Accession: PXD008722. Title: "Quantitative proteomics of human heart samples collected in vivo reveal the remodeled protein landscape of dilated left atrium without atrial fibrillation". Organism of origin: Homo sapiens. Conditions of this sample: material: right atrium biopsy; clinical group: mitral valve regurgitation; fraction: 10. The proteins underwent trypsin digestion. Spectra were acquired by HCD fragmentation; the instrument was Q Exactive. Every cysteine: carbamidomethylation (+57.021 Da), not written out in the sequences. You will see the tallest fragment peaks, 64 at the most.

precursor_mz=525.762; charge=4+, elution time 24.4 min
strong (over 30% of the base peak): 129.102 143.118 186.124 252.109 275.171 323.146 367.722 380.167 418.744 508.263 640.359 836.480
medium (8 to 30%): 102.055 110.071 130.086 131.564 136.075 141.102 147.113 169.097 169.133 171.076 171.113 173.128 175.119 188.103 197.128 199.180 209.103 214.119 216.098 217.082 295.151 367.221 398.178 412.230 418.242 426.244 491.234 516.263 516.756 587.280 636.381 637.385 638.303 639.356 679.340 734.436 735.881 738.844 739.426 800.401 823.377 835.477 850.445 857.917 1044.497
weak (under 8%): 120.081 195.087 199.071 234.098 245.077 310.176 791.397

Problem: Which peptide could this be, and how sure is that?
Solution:
1) GLNTDELGQKEEAKNYYK (secure)

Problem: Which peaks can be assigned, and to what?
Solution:
102.055 immonium E
129.102 y1-H2O
130.086 y1-NH3
136.075 immonium Y
143.118 a2
147.113 y1
171.113 b2
310.176 y2
587.280 y4
679.340 y11^2
735.881 y12^2
791.397 y13-H2O^2
800.401 y13^2
857.917 y14^2
1044.497 y8

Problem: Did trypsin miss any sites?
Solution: missed=2; after K10 and K14.

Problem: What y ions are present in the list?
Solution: y1, y2, y4, y8, y11, y12, y13 and y14.